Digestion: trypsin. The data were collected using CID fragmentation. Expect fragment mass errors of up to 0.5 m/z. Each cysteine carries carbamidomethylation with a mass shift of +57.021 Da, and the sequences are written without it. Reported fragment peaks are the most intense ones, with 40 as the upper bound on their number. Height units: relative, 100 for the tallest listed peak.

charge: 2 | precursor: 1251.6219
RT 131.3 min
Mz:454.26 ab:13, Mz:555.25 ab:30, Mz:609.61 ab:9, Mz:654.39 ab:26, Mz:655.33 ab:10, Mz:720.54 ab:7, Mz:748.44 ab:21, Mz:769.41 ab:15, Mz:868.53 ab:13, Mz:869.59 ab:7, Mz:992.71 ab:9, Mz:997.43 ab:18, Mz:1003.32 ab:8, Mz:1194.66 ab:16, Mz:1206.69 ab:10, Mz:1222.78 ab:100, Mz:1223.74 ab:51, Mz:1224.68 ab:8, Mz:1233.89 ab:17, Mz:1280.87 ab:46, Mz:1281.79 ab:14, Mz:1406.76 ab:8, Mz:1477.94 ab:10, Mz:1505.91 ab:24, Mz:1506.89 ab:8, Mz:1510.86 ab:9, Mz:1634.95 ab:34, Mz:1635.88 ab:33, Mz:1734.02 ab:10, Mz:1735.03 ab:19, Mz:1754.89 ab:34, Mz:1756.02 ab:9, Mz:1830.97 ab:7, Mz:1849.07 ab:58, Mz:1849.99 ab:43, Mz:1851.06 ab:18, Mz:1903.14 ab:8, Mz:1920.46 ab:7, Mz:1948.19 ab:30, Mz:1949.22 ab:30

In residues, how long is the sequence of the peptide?
21 residues in total.

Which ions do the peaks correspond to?
  555.25 y4+
  654.39 y5+ +V
  769.41 y6+ +D
  868.53 y7+ +V
  997.43 y8+ +E
  1280.87 y11+ +PSV
  1510.86 y13+ +TE
  1754.89 y15+ +PF
  748.44 b6+
  992.71 b8+ +PF
  1222.78 b10+ +TE
  1406.76 b12+ +PS
  1505.91 b13+ +V
  1634.95 b14+ +E
  1734.02 b15+ +V
  1849.07 b16+ +D
  1948.19 b17+ +V
  1830.97 b16-H2O+
  720.54 a6+
  1477.94 a13+
  454.26 y3+ or b4+
  655.33 y5+ 13C
  869.59 y7+ 13C
  1223.74 b10+ 13C
  1281.79 y11+ 13C
  1506.89 b13+ 13C
  1635.88 b14+ 13C
  1756.02 y15+ 13C
  1849.99 b16+ 13C
  1949.22 b17+ 13C

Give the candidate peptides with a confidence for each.
LRPSFFPFTEPSVEVDVTCFK
Assignment confidence: 99%

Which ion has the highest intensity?
The peak at m/z 1222.78 comes from b10+, that is, the first 10 residues (LRPSFFPFTE), charge 1+.

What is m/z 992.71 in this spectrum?
m/z 992.71 is labelled b8+, which refers to the first 8 residues (LRPSFFPF), charge 1+.

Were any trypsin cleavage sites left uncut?
No.